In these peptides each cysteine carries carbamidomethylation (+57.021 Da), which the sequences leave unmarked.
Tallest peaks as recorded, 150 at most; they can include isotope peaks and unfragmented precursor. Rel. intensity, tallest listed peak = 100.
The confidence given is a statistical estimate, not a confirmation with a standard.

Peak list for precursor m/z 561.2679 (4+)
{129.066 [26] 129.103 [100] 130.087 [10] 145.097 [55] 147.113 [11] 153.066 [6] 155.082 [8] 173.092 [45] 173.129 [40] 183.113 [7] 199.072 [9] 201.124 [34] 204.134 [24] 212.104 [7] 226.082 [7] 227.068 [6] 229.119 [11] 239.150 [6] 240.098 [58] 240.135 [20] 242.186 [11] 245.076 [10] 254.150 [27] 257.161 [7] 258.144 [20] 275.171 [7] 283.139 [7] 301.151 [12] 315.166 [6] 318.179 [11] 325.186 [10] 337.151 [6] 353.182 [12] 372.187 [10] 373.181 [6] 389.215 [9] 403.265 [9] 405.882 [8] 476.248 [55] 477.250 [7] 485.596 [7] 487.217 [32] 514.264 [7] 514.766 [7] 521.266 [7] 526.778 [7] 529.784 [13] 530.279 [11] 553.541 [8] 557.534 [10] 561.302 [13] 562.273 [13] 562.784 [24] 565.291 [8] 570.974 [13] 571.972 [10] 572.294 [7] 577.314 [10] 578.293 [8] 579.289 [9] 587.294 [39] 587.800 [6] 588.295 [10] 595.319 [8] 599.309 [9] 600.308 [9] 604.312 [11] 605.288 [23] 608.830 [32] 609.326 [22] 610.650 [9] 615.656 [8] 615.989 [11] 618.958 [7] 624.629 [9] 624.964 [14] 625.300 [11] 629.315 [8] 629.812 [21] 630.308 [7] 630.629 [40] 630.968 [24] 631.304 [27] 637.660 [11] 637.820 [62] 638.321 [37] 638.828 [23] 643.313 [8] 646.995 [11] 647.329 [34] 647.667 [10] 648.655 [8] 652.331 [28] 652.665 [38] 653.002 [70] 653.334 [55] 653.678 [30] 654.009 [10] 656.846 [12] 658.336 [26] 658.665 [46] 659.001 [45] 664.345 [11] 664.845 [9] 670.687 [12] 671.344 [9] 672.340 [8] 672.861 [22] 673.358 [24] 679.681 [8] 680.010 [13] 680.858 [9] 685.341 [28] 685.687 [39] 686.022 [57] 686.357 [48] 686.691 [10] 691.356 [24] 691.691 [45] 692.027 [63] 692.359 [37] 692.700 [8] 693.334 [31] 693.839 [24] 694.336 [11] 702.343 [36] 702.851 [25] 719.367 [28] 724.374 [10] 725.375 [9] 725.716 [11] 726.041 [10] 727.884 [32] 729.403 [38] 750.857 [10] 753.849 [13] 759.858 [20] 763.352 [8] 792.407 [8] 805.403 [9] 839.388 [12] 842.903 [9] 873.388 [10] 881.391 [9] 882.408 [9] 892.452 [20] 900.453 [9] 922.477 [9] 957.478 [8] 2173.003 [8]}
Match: [Gln->pyro-Glu]-QQLKNEDETDRPSLESANGK (confident, 99%)
Modified residues: cyclisation to pyroglutamate on the N-terminus | Molecular formula: C91H148N28O38 | Calculated monoisotopic mass: 2241.0509 Da | Cleavages seen: 16 of 19
Matched peaks: y1 (147.11), y2 (204.13), y3 (318.18), y4 (389.22), y5 (476.25), y6 (605.29), y8 (805.40), y10²⁺ (529.78), y11²⁺ (587.29), y12²⁺ (637.82), y13²⁺ (702.34), y14²⁺ (759.86), y16²⁺ (881.39), y17³⁺ (630.63), b2 (240.10), b3 (353.18), b5 (595.32), b6 (724.37), b7 (839.39), y1-H2O (129.10), y1-NH3 (130.09), y3-NH3 (301.15), y4-NH3 (372.19), y10-NH3²⁺ (521.27), y12-NH3²⁺ (629.32), y13-H2O²⁺ (693.33), y14-H2O²⁺ (750.86), b5-H2O (577.31), b5-NH3 (578.29), b13-H2O²⁺ (753.85), a2 (212.10), a3 (325.19), int TDR (373.18), int KNED (487.22), y5 M+1 (477.25), y11²⁺ M+1 (587.80), y17³⁺ M+1 (630.97), y17³⁺ M+2 (631.30), y12²⁺ M+1 (638.32), y12²⁺ M+2 (638.83), y13-H2O²⁺ M+1 (693.84), y13-H2O²⁺ M+2 (694.34), b6 M+1 (725.38)

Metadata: Organism: Homo sapiens. MS/MS fragmentation: HCD.